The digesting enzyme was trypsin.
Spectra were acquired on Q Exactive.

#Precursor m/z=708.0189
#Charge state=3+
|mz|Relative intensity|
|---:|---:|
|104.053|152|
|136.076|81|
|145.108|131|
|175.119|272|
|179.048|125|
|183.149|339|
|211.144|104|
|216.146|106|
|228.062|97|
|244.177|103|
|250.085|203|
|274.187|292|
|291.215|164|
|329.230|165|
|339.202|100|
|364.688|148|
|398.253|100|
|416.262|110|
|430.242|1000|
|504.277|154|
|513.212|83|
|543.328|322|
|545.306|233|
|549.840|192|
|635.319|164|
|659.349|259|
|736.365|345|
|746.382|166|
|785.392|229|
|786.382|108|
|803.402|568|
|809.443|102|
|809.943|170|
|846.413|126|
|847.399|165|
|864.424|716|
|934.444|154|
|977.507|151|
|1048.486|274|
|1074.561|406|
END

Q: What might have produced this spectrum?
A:
1. (+144.10)-ALSENSGMNPIQTMTEVR - secure, 99%

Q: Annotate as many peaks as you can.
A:
| m/z | ion |
|---|---|
| 104.05 | immonium M |
| 145.11 | intact tag |
| 175.12 | y1 |
| 183.15 | int. PI-CO |
| 211.14 | int. PI |
| 216.15 | b1 |
| 274.19 | y2 |
| 329.23 | b2 |
| 339.20 | int. PIQ |
| 398.25 | b3-H2O |
| 416.26 | b3 |
| 504.28 | y4 |
| 545.31 | b4 |
| 635.32 | y5 |
| 659.35 | b5 |
| 736.37 | y6 |
| 746.38 | b6 |
| 785.39 | b7-H2O |
| 786.38 | b7-NH3 |
| 803.40 | b7 |
| 846.41 | y7-H2O |
| 847.40 | y7-NH3 |
| 864.42 | y7 |
| 934.44 | b8 |
| 977.51 | y8 |
| 1048.49 | b9 |
| 1074.56 | y9 |

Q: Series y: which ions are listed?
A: y1, y2, y4, y5, y6, y7, y8 and y9.